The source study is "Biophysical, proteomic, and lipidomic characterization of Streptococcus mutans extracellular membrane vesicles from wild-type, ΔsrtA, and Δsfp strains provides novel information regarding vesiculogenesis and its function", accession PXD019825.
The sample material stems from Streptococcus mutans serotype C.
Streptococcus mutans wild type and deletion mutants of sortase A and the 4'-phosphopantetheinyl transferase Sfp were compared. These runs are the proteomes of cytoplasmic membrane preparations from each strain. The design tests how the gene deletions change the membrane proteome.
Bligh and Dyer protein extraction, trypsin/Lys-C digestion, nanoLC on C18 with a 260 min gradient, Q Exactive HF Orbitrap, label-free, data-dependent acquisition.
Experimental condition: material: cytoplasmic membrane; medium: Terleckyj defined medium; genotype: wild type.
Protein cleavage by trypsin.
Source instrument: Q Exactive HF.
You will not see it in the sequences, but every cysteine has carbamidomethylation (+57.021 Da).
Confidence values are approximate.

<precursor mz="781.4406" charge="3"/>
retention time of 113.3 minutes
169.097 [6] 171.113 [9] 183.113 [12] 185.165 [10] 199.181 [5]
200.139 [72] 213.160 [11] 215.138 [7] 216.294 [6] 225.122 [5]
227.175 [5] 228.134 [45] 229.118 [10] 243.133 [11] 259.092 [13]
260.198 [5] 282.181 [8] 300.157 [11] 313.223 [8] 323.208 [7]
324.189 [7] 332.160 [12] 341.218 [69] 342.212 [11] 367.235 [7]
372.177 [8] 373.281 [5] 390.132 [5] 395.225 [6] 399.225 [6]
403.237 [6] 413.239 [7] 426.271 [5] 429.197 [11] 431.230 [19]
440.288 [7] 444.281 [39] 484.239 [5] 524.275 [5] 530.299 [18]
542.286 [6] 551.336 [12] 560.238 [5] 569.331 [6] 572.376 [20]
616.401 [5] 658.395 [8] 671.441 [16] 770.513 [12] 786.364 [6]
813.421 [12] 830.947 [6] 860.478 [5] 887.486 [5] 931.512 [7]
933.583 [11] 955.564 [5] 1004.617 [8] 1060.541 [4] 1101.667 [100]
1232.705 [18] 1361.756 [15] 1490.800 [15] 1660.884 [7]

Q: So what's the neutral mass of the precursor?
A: By the relation M = (m/z − 1.00728) × 3, M is 2341.300 Da.

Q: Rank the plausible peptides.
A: {"NLLVELGLEEMPAYVVKPSIK": "99%"}

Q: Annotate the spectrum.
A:
ion	m/z
internal PA	169.10
internal LG	171.11
internal LV-CO	185.17
internal LL-CO	199.18
a2	200.14
internal LV	213.16
internal EL-CO	215.14
internal EL-H2O	225.12
internal LL	227.18
b2	228.13
internal VE	229.12
internal EL	243.13
internal EE	259.09
y2	260.20
internal ELG	300.16
a3	313.22
b3-H2O	323.21
b3-NH3	324.19
internal PAY	332.16
b3	341.22
internal LEE	372.18
internal EEM	390.13
internal VELG	399.23
internal ELGL	413.24
y4-H2O	426.27
internal GLEE	429.20
internal PAYV	431.23
b4	440.29
y4	444.28
internal PAYVV	530.30
y10^2	551.34
b5	569.33
y5	572.38
internal PAYVVK	658.40
y6	671.44
y7	770.51
y15^2	830.95
y16^2	887.49
y8	933.58
y9	1004.62
y10	1101.67
y11	1232.71
y12	1361.76
y13	1490.80
y15	1660.88

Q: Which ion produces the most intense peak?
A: m/z 1101.667 is assigned as y10, that is, the last 10 residues (PAYVVKPSIK), charge 1+.